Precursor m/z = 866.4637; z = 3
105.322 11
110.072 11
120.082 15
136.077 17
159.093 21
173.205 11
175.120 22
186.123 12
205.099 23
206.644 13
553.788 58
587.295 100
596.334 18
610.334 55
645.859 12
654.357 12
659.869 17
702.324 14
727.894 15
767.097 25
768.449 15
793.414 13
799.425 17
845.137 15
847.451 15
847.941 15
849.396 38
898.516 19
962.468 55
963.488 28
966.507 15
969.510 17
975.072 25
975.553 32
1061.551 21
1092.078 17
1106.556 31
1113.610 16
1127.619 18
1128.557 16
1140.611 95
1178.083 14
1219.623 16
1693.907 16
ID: FGLPGGTLRPGSPADLVLFDPEWR (good)
Mods: none
Chemical formula: C121H181N31O33
Theoretical neutral mass: 2596.3438 Da
Share of listed intensity explained: 46%
Bonds covered: 9 of 23
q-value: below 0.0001
Source protein: Dihydroorotase (pyrC, A0A8S0W549)
Protein's organism: Acididesulfobacillus acetoxydans
Observed mass: 2596.369 Da
Matched peaks: 120.082 (imm(F)), 159.093 (imm(W)), 175.120 (y1+), 205.099 (b2+), 587.295 (y4+), 610.334 (b13-H2O++), 645.859 (b14-H2O++), 702.324 (y5+), 849.396 (y6+), 962.468 (y7+), 1061.551 (y8+), 1092.078 (y20++), 1140.611 (b12+)

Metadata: The sample was taken from Acididesulfobacillus acetoxydans. Conditions of this sample: strain: DSM 29876; material: cells; medium: anoxic basal medium with glycerol and yeast extract; time: mid-exponential phase; treatment: nitrate as electron acceptor (20 mM nitrate). The digesting enzyme was trypsin. The mass spectrometer used was Orbitrap Exploris 480, with HCD as the fragmentation method.